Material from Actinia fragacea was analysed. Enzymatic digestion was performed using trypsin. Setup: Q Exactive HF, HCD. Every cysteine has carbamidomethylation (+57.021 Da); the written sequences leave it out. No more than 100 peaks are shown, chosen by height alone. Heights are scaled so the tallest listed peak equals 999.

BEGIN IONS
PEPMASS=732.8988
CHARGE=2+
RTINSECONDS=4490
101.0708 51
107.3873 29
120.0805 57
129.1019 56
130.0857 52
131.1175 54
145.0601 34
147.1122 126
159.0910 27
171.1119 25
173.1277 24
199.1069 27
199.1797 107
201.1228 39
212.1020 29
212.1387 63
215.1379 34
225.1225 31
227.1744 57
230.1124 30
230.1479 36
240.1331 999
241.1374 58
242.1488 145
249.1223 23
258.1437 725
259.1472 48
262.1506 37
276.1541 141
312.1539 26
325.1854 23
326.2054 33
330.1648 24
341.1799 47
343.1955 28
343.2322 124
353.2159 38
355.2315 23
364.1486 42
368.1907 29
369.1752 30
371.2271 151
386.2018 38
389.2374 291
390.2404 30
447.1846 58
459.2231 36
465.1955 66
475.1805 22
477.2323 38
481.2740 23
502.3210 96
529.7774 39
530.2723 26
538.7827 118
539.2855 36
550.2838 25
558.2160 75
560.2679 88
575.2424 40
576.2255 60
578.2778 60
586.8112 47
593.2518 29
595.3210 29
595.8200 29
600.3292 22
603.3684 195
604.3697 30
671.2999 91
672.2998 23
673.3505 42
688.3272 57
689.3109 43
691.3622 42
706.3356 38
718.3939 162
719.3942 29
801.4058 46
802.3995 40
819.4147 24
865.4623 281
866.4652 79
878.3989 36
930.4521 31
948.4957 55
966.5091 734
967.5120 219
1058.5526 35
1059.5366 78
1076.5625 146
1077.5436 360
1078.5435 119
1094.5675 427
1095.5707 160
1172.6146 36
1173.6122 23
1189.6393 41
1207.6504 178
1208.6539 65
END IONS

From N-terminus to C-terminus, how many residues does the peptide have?
Residues: 13.

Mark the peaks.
{"101.0708": "Imm-Q", "120.0805": "Imm-F", "129.1019": "y1-H2O", "130.0857": "y1-NH3", "145.0601": "b2", "147.1122": "y1", "173.1277": "internal-SL-CO", "199.1797": "internal-LL-CO", "201.1228": "internal-SL", "212.1020": "internal-QT-H2O", "215.1379": "internal-TI", "227.1744": "internal-LL", "230.1124": "internal-QT", "230.1479": "a3", "240.1331": "b3-H2O", "241.1374": "b3-H2O iso1", "242.1488": "internal-LQ", "249.1223": "internal-TF", "258.1437": "b3", "259.1472": "b3 iso1", "276.1541": "y2", "312.1539": "internal-DTI-H2O", "325.1854": "internal-LQT-H2O", "330.1648": "internal-DTI", "343.1955": "internal-LQT", "343.2322": "a4", "353.2159": "b4-H2O", "355.2315": "internal-LLQ", "364.1486": "internal-TFD", "371.2271": "b4", "389.2374": "y3", "390.2404": "y3 iso1", "465.1955": "internal-TFDT", "477.2323": "internal-FDTI", "481.2740": "b5-H2O", "502.3210": "y4", "538.7827": "y9-H2O(2+)", "539.2855": "y9-H2O(2+) iso1", "595.3210": "y10-H2O(2+)", "595.8200": "y10-H2O(2+) iso1", "600.3292": "b6", "603.3684": "y5", "604.3697": "y5 iso1", "718.3939": "y6", "719.3942": "y6 iso1", "865.4623": "y7", "866.4652": "y7 iso1", "948.4957": "y8-H2O", "966.5091": "y8", "967.5120": "y8 iso1", "1058.5526": "b10-H2O", "1059.5366": "b10-NH3", "1076.5625": "b10", "1077.5436": "y9-NH3", "1078.5435": "y9-NH3 iso1", "1094.5675": "y9", "1095.5707": "y9 iso1", "1172.6146": "b11-NH3", "1173.6122": "b11-NH3 iso1", "1189.6393": "b11", "1207.6504": "y10", "1208.6539": "y10 iso1"}

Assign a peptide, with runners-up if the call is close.
1. GSLLQTFDTILEK (99%)

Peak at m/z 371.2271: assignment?
m/z 371.2271: b4, the first 4 residues (GSLL), charge 1+.

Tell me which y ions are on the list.
y1, y2, y3, y4, y5, y6, y7, y8, y9 and y10.